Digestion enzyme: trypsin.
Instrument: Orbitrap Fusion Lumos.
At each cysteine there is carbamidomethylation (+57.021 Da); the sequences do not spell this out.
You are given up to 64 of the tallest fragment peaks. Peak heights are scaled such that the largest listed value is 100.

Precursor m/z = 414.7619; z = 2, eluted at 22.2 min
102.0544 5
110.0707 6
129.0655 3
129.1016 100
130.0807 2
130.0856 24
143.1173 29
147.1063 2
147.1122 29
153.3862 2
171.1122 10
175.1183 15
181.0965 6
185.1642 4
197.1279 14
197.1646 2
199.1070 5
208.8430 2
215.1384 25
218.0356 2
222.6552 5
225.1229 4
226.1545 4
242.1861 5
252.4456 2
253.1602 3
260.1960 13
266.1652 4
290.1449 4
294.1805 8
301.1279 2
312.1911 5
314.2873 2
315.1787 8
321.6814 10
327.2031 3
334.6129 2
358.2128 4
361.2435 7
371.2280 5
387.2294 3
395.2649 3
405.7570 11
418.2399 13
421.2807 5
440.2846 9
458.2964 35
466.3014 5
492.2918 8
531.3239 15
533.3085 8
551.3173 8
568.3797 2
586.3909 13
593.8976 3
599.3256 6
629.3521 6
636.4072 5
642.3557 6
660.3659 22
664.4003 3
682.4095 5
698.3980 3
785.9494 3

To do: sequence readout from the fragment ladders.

For precursor m/z 414.7619 and charge 2+: neutral mass 827.509 Da.

y ions: C-terminus first, starting mass water plus a proton (19.018):
y1 147.1122: +128.0944 = K
y2 260.1960: +113.0838 = L/I
y3 361.2435: +101.0475 = T
y4 458.2964: +97.0529 = P
y5 586.3909: +128.0945 = K
The last y ion falls 242.13 short of MH+, which corresponds to a mass that would fit E + L/I, or K + N

Take a proton (1.007) as the start and read the b series from the N-terminus:
b ion 371.2280: +370.2207 = a gap, not read here
b ion 682.4095: +311.1815 = a gap, not read here
The last b ion falls 128.10 short of MH+ minus water, which corresponds to K

Sequence with mass gaps: {242.13}KPTLK. Leu and Ile weigh the same, so both are written L.

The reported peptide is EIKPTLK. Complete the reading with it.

Gap 242.13 -> EI (242.127)
Whole peptide: calculated 827.512 Da, measured 827.509.

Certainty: near certain
Fragment ions:
  102.0544 a1
  129.1016 y1-H2O
  130.0856 y1-NH3
  147.1122 y1
  215.1384 a2
  225.1229 b2-H2O
  242.1861 y2-H2O
  260.1960 y2
  294.1805 PTL-H2O internal
  312.1911 PTL internal
  327.2031 KPT internal
  361.2435 y3
  371.2280 b3
  405.7570 parent-H2O++
  440.2846 y4-H2O
  458.2964 y4
  551.3173 b5-H2O
  568.3797 y5-H2O
  586.3909 y5
  664.4003 b6-H2O
  682.4095 b6